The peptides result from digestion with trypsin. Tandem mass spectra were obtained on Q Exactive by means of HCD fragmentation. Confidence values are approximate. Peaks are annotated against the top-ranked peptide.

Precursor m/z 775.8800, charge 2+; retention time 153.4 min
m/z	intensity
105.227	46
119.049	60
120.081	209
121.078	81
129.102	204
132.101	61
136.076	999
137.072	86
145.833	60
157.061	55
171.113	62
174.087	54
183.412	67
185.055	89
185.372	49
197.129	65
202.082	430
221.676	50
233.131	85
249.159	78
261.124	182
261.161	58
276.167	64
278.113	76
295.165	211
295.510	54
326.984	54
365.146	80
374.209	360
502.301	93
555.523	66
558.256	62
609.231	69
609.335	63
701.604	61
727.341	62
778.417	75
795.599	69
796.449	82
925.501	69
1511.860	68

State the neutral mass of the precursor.
1549.745 Da, where the mass equals 2 times (m/z − 1.00728).

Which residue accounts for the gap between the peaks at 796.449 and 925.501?
The spacing of 129.052 matches glutamate (E), whose residue mass is 129.043.

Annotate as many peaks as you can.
{"132.101": "y1 +L", "295.165": "y2 +Y", "796.449": "y6", "925.501": "y7 +E", "202.082": "b2 +SN", "365.146": "b3 +Y", "185.055": "b2-NH3", "609.231": "b5-NH3", "174.087": "a2", "261.124": "int PY", "278.113": "int NY", "374.209": "int PYL", "502.301": "int KPYL", "120.081": "imm. F", "136.076": "imm. Y"}

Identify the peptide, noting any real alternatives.
SNYNFEKPYLYL
Match probability: 0.99

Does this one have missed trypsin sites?
The peptide contains none.

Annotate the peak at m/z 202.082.
That's b2 at m/z 202.082, in other words the first 2 residues (SN), charge 1+.

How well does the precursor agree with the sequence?
The theoretical m/z is 775.8799, which gives an error of +0.1 ppm.